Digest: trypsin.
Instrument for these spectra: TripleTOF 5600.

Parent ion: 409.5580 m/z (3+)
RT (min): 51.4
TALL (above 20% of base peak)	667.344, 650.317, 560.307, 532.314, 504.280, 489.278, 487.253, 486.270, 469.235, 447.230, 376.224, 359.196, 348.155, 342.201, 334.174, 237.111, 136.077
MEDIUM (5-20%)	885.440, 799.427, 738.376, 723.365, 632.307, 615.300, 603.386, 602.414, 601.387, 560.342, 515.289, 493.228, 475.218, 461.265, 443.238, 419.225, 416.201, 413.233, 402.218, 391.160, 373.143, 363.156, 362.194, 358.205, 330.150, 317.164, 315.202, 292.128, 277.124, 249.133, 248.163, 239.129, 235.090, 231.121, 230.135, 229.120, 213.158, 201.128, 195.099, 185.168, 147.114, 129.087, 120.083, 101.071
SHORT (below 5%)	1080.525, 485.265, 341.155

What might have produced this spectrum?
IVEFAYQQTK
ID confidence: 99%

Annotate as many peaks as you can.
y1: 147.114
y2: 248.163
y3: 376.224
y4: 504.280
y5: 667.344
y5^2+: 334.174
y6: 738.376
y7: 885.440
b2: 213.158
b3: 342.201
b4: 489.278
b5: 560.307
b6: 723.365
b9: 1080.525
y3-H2O: 358.205
y3-NH3: 359.196
y4-H2O: 486.270
y4-NH3: 487.253
y5-NH3: 650.317
a2: 185.168
a5: 532.314
internal-VE: 229.120
internal-YQ: 292.128
internal-EFA: 348.155
imm Q: 101.071
imm F: 120.083
imm Y: 136.077

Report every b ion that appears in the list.
b2, b3, b4, b5, b6 and b9.

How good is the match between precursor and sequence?
That is an error of +14.6 ppm, since the calculated m/z is 409.5520.

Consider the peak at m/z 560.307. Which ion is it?
The ion at m/z 560.307 is b5, corresponding to the first 5 residues (IVEFA), charge 1+.

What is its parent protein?
Coatomer subunit alpha-1 (At1g62020, Q94A40), residues 691 to 700; the same sequence is also encoded elsewhere (other genes: 5).